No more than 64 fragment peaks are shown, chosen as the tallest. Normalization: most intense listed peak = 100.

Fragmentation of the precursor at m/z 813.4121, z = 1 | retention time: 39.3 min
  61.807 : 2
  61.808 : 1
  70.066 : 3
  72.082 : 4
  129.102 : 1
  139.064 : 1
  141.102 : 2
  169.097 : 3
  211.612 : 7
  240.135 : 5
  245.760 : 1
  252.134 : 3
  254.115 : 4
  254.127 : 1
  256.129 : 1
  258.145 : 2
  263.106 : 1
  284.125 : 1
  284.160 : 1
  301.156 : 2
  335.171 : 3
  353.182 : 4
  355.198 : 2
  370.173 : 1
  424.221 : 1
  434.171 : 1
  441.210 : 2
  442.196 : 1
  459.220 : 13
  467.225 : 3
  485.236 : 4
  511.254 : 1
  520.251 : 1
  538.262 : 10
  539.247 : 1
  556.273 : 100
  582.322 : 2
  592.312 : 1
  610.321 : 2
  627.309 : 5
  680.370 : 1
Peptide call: GSLPGTNPA
Confidence in the match: moderate, 70%
Runners-up: GLSPGTNPA (very weak, 20%); VSAPPGTNA (very weak, 5%)
The fragments do not clearly separate these candidates.
Precursor neutral mass: 812.405 Da
Annotation (top candidate): y5 459.220; y6 +P 556.273; b3 +GSL 258.145; b4 +P 355.198; b7 +GTN 627.309; y2-H2O 169.097; y5-H2O 441.210; y5-NH3 442.196; y6-H2O 538.262; y6-NH3 539.247; int PGT 256.129; int PGTN 370.173; int PGTNP 467.225; Imm-P 70.066

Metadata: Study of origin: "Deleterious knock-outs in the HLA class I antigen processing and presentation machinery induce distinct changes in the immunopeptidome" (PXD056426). The sample material stems from Homo sapiens. Recorded for this sample: strain: HAP1; material: cultured cells; extract: HLA class I immunopeptides (W6/32 immunoprecipitation). No protease digestion was performed before the peptides were measured. Instrument: Q Exactive HF; fragmentation: HCD.